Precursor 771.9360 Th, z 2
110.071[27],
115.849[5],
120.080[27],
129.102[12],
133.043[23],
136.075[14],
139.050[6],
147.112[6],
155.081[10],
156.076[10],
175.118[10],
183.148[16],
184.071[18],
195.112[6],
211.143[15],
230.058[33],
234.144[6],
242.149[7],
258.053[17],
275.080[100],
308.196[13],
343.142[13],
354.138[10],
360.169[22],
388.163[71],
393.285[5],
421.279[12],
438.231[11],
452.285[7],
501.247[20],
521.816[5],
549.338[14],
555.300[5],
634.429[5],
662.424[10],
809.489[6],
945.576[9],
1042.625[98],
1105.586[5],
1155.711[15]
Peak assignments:
y(1) +K 147.112
y(2) +S 234.144
y(8) 945.576
y(9) +P 1042.625
y(9)^2 521.816
y(10) +L 1155.711
b(2) +C[+57.0215]N 275.080
b(3) +I 388.163
b(4) +L 501.247
y(1)-H2O 129.102
b(2)-NH3 258.053
a(1) 133.043
a(3) 360.169
LP-CO internal 183.148
PP internal 195.112
LP internal 211.143
LQ internal 242.149
LPP internal 308.196
ILPP internal 421.279
PLLQ internal 452.285
PPLLQ internal 549.338
PPLLQL internal 662.424
Imm-F 120.080
Call: C[+57.0215]NILPPLLQLFSK, very strong
Mods: carbamidomethylation on C1 | Precursor error: -4.2 ppm | Cleavages seen: 6 of 12 | Protein match: Importin subunit alpha-5 (KPNA1, P52294) | Neutral mass: 1541.857 Da | Cleavage: one end was not made by the enzyme | Stretches of unproven order: C1-N2, P6-F11

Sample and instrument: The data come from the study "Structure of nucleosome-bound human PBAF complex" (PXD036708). The specimen is from Homo sapiens. Conditions of this sample: strain: Expi293F; material: purified recombinant PBAF complex bound to acetylated nucleosome; treatment: DSS cross-linking with ADP-BeF3. Protease: trypsin. Which instrument and fragmentation? Q Exactive and HCD.